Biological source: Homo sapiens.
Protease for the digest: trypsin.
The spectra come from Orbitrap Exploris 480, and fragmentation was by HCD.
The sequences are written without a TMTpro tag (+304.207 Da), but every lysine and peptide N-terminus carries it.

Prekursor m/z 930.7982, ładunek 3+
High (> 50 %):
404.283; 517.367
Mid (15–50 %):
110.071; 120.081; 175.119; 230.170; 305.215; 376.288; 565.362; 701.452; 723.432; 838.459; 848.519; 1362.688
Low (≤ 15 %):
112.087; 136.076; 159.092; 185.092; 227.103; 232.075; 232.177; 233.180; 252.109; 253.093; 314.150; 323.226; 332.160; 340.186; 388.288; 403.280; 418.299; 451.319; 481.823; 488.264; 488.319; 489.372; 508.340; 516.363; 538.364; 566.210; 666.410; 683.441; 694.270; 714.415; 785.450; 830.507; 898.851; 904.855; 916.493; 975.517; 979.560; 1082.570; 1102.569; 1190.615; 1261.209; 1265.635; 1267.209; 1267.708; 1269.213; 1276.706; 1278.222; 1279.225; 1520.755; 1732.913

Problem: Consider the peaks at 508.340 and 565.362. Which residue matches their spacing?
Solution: Gap: 57.022 | Match: glycine (G) | Residue mass: 57.021

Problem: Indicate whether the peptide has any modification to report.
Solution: Yes. Reportable: deamidation on N16.

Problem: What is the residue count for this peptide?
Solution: A total of 21 residues.

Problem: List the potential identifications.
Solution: VIPSFMCQAGDFTNHN[+0.9840]GTGGK [high, 99%]

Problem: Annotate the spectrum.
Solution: 404.28 [b1]; 517.37 [b2]; 120.08 [immonium F]; 110.07 [immonium H]; 723.43 [y5]; 376.29 [a1]; 305.22 [whole tag]; 838.46 [y6]; 848.52 [b5]; 565.36 [y3]; 701.45 [b4]; 451.32 [y1]; 975.52 [y7]; 332.16 [int. PSF]; 508.34 [y2]; 979.56 [b6]; 666.41 [y4]; 314.15 [int. PSF-H2O]; 683.44 [b4-H2O]; 185.09 [int. PS]; 253.09 [int. HN[+0.9840]]; 489.37 [a2]; 488.26 [y7++]; 1082.57 [b7]; 694.27 [int. PSFMCQ]; 252.11 [int. NH]; 1190.62 [y9]; 566.21 [int. PSFMC]; 232.08 [int. CQ]; 830.51 [b5-H2O]

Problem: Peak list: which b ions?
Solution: b1, b2, b4, b5, b6 and b7.

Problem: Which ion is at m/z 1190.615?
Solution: Peak at m/z 1190.615, assigned y9: the last 9 residues (TNHNGTGGK), charge 1+.